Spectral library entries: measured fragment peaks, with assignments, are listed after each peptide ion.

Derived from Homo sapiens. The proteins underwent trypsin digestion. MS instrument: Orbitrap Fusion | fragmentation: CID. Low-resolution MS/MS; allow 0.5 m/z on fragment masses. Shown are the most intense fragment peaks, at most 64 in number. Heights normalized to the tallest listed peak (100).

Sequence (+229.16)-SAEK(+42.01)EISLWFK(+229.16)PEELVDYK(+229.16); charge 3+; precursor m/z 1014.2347
539.3 : 33 = y2
687.4 : 6 = b4
789.8 : 8
790.5 : 6
816.5 : 13 = b5
863.3 : 7
864.0 : 5
866.5 : 7 = y5
874.5 : 6
883.5 : 14
896.7 : 12
901.7 : 6
910.9 : 100 = b11(2+)
912.8 : 7
915.9 : 8
921.3 : 8
927.1 : 42
929.4 : 9 = b6
930.5 : 6 = b6 isotope
936.5 : 7
937.2 : 8
944.8 : 10
945.9 : 7
949.0 : 39
952.5 : 10
955.1 : 6
956.5 : 17 = y11(2+)
957.4 : 9
958.4 : 7
960.8 : 6
962.3 : 53
965.8 : 16
967.9 : 8
969.0 : 6
970.8 : 26
973.2 : 8
973.9 : 7
976.8 : 17
977.8 : 15
979.2 : 17
979.9 : 7
982.1 : 8
985.5 : 12
987.6 : 10
988.6 : 15 = a7
993.0 : 11
993.7 : 6
995.5 : 10 = y6
996.6 : 23
997.7 : 6
999.1 : 6
1057.0 : 10 = y13(2+)
1088.5 : 15 = b14(2+)
1111.7 : 11 = b8-18
1113.2 : 13 = y14(2+)
1130.8 : 6
1221.8 : 35 = y8
1223.0 : 19 = y8 isotope
1252.1 : 57 = b17(2+)
1263.2 : 9
1406.7 : 9
1442.2 : 15
1443.1 : 15
1444.1 : 16
Certainty: 0.99